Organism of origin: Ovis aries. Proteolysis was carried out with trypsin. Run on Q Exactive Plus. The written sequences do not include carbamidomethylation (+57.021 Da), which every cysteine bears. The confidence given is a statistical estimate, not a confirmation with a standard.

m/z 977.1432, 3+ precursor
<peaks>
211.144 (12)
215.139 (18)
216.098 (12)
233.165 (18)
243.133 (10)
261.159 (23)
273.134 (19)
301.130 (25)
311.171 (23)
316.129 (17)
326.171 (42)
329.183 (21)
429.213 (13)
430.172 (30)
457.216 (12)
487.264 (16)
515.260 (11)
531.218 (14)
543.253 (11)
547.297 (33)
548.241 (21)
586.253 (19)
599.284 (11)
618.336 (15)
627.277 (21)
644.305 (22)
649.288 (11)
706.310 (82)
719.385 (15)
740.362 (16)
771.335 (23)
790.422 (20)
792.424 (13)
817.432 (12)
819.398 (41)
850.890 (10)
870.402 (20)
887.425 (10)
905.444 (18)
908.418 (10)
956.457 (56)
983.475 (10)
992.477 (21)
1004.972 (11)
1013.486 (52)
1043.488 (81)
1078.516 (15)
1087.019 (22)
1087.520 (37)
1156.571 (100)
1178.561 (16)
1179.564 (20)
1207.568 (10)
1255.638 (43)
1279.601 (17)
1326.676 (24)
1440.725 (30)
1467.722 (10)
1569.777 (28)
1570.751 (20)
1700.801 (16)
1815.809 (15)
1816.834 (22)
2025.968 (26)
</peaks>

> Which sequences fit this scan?
LTNWEIFPLDMENAVLSHLGTGGGSDR
Probability correct: 99%

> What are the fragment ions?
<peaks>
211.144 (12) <int(PL)>
215.139 (18) <b2>
216.098 (12) <int(TN)>
233.165 (18) <int(IF-CO)>
243.133 (10) <int(EI)>
261.159 (23) <int(IF)>
273.134 (19) <int(NW-CO)>
301.130 (25) <int(NW)>
311.171 (23) <b3-H2O>
316.129 (17) <int(WE)>
326.171 (42) <int(PLD)>
329.183 (21) <b3>
429.213 (13) <int(WEI)>
430.172 (30) <int(NWE)>
457.216 (12) <unassigned>
487.264 (16) <a4>
515.260 (11) <b4>
531.218 (14) <y6-NH3>
543.253 (11) <int(NWEI)>
547.297 (33) <unassigned>
548.241 (21) <y6>
586.253 (19) <int(PLDME)>
599.284 (11) <unassigned>
618.336 (15) <unassigned>
627.277 (21) <b5-NH3>
644.305 (22) <b5>
649.288 (11) <y7>
706.310 (82) <y8>
719.385 (15) <unassigned>
740.362 (16) <b6-NH3>
771.335 (23) <unassigned>
790.422 (20) <unassigned>
792.424 (13) <unassigned>
817.432 (12) <unassigned>
819.398 (41) <y9>
850.890 (10) <unassigned>
870.402 (20) <unassigned>
887.425 (10) <b7-NH3>
905.444 (18) <unassigned>
908.418 (10) <y18++>
956.457 (56) <y10>
983.475 (10) <unassigned>
992.477 (21) <unassigned>
1004.972 (11) <y20-NH3++>
1013.486 (52) <y20++>
1043.488 (81) <y11>
1078.516 (15) <y21-NH3++>
1087.019 (22) <y21++>
1087.520 (37) <y21++ M+1>
1156.571 (100) <y12>
1178.561 (16) <unassigned>
1179.564 (20) <unassigned>
1207.568 (10) <unassigned>
1255.638 (43) <y13>
1279.601 (17) <unassigned>
1326.676 (24) <y14>
1440.725 (30) <y15>
1467.722 (10) <unassigned>
1569.777 (28) <y16>
1570.751 (20) <unassigned>
1700.801 (16) <y17>
1815.809 (15) <y18>
1816.834 (22) <unassigned>
2025.968 (26) <y20>
</peaks>

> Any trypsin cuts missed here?
None.

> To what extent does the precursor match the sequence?
Calculated m/z: 977.1431; error: +0.1 ppm.

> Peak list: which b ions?
b2, b3, b4 and b5.

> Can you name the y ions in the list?
y6, y7, y8, y9, y10, y11, y12, y13, y14, y15, y16, y17, y18, y20 and y21.